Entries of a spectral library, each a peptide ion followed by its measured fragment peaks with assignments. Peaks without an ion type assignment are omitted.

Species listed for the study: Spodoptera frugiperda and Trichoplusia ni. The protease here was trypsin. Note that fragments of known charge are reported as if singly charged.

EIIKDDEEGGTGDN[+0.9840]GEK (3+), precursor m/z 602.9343
129.1022	100	y1-H2O
130.0862	19	y1-NH3
131.0813	12	int. GT-CO
141.0656	8	int. GT-H2O
145.0603	3	int. GD-CO
147.1125	38	y1
159.0763	15	int. GT
169.0605	5	int. EG-H2O
173.0555	3	int. GD
187.0709	6	int. EG
198.0870	7	int. GGT-H2O
215.1387	74	a2
216.0978	4	int. GGT
225.1225	8	b2-H2O
231.0608	7	int. DD
242.1859	12	int. IK
243.1333	16	b2
244.1285	8	int. KD
245.0768	4	int. DE
258.1445	11	y2-H2O
276.1550	9	y2
302.0980	6	int. N[+0.9840]GE
333.1761	75	y3
338.2055	6	b3-H2O
357.2117	5	int. IKD
359.1555	17	int. KDD
360.1034	7	int. DDE
430.1924	9	y4-H2O
431.1795	5	y4-NH3
448.2031	67	y4
472.2404	8	int. IKDD
488.1992	18	int. KDDE
563.2310	22	y5
581.3284	11	b5-H2O
620.2509	69	y6
696.3582	24	b6-H2O
703.2938	7	y7-H2O
717.2870	3	y14-H2O^2
721.2977	23	y7
760.3093	40	y8-H2O
778.3196	15	y8
817.3302	39	y9-H2O
825.3960	19	b7-H2O
835.3403	29	y9
843.4064	4	b7
946.3737	6	y10-H2O
1323.4735	3	y13
1451.5750	5	y14
P(correct): 99%

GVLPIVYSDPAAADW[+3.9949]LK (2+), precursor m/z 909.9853
129.1023	18	a2
130.0864	4	y1-NH3
136.0757	7	imm. Y
147.1128	8	y1
157.0972	16	b2
169.0972	4	int. PA
183.1492	94	int. LP-CO
185.1652	3	int. VL-CO
211.1440	100	int. LP
213.1605	3	int. VL
235.1439	6	int. VY-CO
240.1342	6	int. PAA
252.1708	6	b3-H2O
260.1968	6	y2
263.1391	5	int. VY
270.1812	12	b3
306.1079	5	int. DW[+3.9949]
310.2122	46	int. VLP
311.1711	6	int. PAAA
324.2278	9	int. LPI
339.2388	6	a4
355.1609	3	int. DPAA
366.1296	2	int. YSD
367.2344	19	b4
377.1454	3	int. ADW[+3.9949]
423.2969	3	int. VLPI
426.1981	15	int. PAAAD
433.2447	9	y3-NH3
450.2711	10	y3
473.2778	7	int. PIVY
480.3179	5	b5
551.3904	3	a6
565.2986	11	y4
579.3867	3	b6
616.2708	9	int. PAAADW[+3.9949]
636.3350	11	y5
675.3339	6	int. PIVYSD
707.3719	11	y6
778.4094	3	y7
857.4501	5	y8-H2O
875.4613	79	y8
990.4882	10	y9
1059.5082	2	y10-H2O
1077.5198	22	y10
1222.5706	3	y11-H2O
1240.5837	34	y11
1321.6481	2	y12-H2O
1339.6523	26	y12
1452.7341	2	y13
1549.7935	8	y14
P(correct): 90%

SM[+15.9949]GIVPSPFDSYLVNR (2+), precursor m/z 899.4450
120.0809	15	imm. F
136.0758	8	imm. Y
143.1179	5	int. GI-CO
157.0975	2	int. PS-CO
171.0764	4	b2-CH4SO
171.1128	6	int. GI
175.1190	9	y1
185.0933	3	int. PS
197.1289	2	int. VP
205.0639	3	int. M[+15.9949]G
213.1597	2	int. IV
228.0986	2	b3-CH4SO
235.0746	23	b2
274.0839	3	b3-H2O
289.1626	3	y2
292.0957	30	b3
318.1490	4	int. M[+15.9949]GI
360.1572	3	int. PFD
377.1846	38	a4
387.1681	4	b4-H2O
388.2314	2	y3
405.1798	19	b4
440.2508	3	b5-CH4SO
476.2546	7	a5
486.2381	4	b5-H2O
501.3141	2	y4
504.2474	3	b5
555.7803	3	y9^2
751.4094	26	y6
866.4443	4	y7
1110.5590	12	y9
1197.5793	8	y10
1276.6372	3	y11-H2O
1277.6254	7	y11-NH3
1294.6429	100	y11
1393.7142	10	y12
1563.8141	3	y14
P(correct): 99%